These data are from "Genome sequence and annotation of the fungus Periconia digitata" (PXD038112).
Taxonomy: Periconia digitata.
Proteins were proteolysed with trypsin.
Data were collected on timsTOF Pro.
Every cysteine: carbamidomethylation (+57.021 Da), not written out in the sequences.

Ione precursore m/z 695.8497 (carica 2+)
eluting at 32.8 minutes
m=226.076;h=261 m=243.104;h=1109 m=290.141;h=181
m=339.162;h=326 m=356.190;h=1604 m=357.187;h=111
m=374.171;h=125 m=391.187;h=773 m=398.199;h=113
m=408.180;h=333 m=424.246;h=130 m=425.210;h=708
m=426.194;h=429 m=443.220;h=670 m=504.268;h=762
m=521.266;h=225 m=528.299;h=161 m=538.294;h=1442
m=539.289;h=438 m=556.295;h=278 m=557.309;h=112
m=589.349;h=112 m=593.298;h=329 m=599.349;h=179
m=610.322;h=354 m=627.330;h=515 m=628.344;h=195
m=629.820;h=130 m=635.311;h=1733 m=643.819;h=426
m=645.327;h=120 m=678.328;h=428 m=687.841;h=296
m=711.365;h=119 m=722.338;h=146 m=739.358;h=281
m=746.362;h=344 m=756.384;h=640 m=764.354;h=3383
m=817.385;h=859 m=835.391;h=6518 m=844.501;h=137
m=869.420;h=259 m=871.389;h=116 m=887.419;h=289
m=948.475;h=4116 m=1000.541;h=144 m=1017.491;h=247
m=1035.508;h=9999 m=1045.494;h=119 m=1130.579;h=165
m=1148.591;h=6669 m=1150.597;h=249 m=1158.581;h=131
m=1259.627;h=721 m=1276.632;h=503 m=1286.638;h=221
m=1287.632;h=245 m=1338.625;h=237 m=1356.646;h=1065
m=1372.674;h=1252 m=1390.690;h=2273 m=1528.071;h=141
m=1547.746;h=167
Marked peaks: 226.076 -> b2-NH3; 243.104 -> b2; 290.141 -> y2; 339.162 -> b3-NH3; 356.190 -> b3; 374.171 -> y3-NH3; 391.187 -> y3; 425.210 -> b4-H2O; 426.194 -> b4-NH3; 443.220 -> b4; 504.268 -> y4; 538.294 -> b5-H2O; 539.289 -> b5-NH3; 556.295 -> b5; 599.349 -> a6; 610.322 -> b6-NH3; 627.330 -> b6; 629.820 -> y11-H2O^2; 635.311 -> y5; 739.358 -> b7-NH3; 746.362 -> y6-H2O; 756.384 -> b7; 764.354 -> y6; 817.385 -> y7-H2O; 835.391 -> y7; 869.420 -> b8-H2O; 887.419 -> b8; 948.475 -> y8; 1017.491 -> y9-H2O; 1035.508 -> y9; 1130.579 -> y10-H2O; 1148.591 -> y10; 1259.627 -> y11-NH3; 1276.632 -> y11; 1390.690 -> parent
Putative peptide: NQISLAEMITDR
Confidence in the match: 99%
Mods: none; Calculated mass: 1389.6922 Da; Precursor error: -5.3 ppm; Intensity explained: 87%; Bond coverage: 10 of 11; Order not fixed by the main ion series: D11-R12